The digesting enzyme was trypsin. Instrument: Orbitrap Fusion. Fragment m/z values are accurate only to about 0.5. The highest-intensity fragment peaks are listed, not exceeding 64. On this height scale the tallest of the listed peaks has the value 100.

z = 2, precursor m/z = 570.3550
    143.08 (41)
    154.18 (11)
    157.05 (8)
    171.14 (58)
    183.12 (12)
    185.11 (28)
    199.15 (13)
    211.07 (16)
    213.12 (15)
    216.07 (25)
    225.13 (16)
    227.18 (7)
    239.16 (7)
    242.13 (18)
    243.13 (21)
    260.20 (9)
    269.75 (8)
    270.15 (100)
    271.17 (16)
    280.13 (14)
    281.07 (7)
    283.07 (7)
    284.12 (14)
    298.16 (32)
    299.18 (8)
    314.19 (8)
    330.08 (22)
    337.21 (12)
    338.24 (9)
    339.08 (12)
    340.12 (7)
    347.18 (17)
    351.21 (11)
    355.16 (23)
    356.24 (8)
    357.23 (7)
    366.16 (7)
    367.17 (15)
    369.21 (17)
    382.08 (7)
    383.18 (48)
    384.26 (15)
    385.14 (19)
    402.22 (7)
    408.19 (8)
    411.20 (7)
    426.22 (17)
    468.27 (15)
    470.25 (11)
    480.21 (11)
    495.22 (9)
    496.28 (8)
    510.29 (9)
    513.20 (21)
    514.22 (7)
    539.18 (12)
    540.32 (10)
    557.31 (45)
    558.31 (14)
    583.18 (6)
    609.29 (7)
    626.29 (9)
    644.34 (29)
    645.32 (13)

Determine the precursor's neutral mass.
1138.695 Da, found by subtracting 1.00728 from the m/z and multiplying the difference by 2.

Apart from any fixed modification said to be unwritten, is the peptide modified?
The answer is no.

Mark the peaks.
ion	m/z
y2 +QL	260.20
y3 +S	347.18
y5 +PL	557.31
y6 +S	644.34
b2 +GI	171.14
b3 +V	270.15
b4 +L	383.18
y2-NH3	243.13
y6-H2O	626.29
a2	143.08
a3 or y2-H2O	242.13
b4 isotope	384.26
y5 isotope	558.31
y6 isotope	645.32

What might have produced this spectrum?
* GIVLISPLSQL, probability 0.99

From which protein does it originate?
glutathione gamma-glutamylcysteinyltransferase (Tery_2472, Q111Z2), residues 237 to 247.

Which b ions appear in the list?
b2, b3 and b4.

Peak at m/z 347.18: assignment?
mz=347.18; ion=y3; description=the last 3 residues (SQL), charge 1+

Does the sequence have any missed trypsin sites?
None.